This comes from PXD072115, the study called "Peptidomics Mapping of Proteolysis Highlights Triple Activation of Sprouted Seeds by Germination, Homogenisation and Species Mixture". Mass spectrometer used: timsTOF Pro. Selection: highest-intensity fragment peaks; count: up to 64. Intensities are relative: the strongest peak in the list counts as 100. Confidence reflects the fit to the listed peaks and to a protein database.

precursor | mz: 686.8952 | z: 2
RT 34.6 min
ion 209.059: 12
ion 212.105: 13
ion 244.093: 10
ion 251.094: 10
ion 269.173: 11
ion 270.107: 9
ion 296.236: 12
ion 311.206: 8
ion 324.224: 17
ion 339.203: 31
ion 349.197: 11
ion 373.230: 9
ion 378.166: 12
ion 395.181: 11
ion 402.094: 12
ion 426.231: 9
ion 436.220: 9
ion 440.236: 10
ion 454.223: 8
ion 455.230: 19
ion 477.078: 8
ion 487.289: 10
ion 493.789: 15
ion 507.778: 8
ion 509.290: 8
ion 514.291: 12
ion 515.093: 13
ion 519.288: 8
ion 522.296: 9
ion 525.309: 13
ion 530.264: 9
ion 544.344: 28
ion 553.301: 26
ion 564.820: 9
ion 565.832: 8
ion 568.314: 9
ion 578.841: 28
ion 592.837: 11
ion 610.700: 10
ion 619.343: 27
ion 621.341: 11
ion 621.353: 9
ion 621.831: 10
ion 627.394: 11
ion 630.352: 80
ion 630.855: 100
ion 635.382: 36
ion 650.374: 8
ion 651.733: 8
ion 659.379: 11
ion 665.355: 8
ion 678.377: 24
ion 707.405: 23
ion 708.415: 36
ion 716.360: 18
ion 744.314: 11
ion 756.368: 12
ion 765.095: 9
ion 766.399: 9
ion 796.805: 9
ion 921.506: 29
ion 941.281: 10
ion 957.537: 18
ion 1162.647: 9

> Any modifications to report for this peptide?
Modifications to report: none.

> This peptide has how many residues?
Number of residues: 13.

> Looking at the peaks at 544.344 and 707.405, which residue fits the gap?
The gap is 163.061, which matches tyrosine (Y), residue mass 163.063.

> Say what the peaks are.
ion	m/z
a3	296.236
b3	324.224
int(PLQ)	339.203
int(DVY)	378.166
y6	544.344
b11++	592.837
y12-H2O++	621.353
y12++	630.352
y12++ M+1	630.855
prec-NH3++	678.377
y7	707.405
int(PLQDVY)	716.360
y9	921.506
b8	957.537
y11	1162.647

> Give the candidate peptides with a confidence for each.
LPLQDVYKIGGIG (prob. 0.99)

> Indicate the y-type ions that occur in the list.
y6, y7, y9, y11 and y12.

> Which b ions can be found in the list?
b3, b8 and b11.

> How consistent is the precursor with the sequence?
Calculation gives m/z 686.8954, hence an error of -0.3 ppm.